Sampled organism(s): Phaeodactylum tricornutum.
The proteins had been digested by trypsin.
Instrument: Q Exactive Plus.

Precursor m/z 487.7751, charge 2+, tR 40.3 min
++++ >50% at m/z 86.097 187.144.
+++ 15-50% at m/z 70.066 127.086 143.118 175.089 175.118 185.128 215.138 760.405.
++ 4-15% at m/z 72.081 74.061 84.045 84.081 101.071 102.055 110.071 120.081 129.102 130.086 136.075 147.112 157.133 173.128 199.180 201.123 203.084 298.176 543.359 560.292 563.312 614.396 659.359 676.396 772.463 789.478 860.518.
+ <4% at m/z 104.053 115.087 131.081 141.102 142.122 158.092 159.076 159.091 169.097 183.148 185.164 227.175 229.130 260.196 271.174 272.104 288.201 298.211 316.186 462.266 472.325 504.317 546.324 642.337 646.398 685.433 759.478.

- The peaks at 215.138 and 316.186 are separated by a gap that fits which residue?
  Gap of 101.048 observed, consistent with residue mass 101.048 for threonine (T).

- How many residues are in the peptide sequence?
  9 residues.

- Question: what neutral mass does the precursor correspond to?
  973.536 Da, i.e. (m/z − 1.00728) × 2.

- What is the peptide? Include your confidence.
  * TITVAGWAR (0.98)

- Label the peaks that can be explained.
  imm. V = 72.081; a1+ = 74.061; imm. L/I = 86.097; y1-NH3+ = 158.092; imm. W = 159.091; int TV-CO = 173.128; y1+ = 175.118; a2+ = 187.144; int TV = 201.123; b2+ = 215.138; y2-NH3+ = 229.130; b3-H2O+ = 298.176; b3+ = 316.186; y5+ = 560.292; y6-NH3+ = 642.337; y6+ = 659.359; y7+ = 760.405
Looks chimeric with: IALLTSTVR, charge 2, m/z 487.31; its peaks: b2+ = 185.128; b3+ = 298.211; y4+ = 462.266; y5+ = 563.312; y6+ = 676.396; y7+ = 789.478; y8+ = 860.518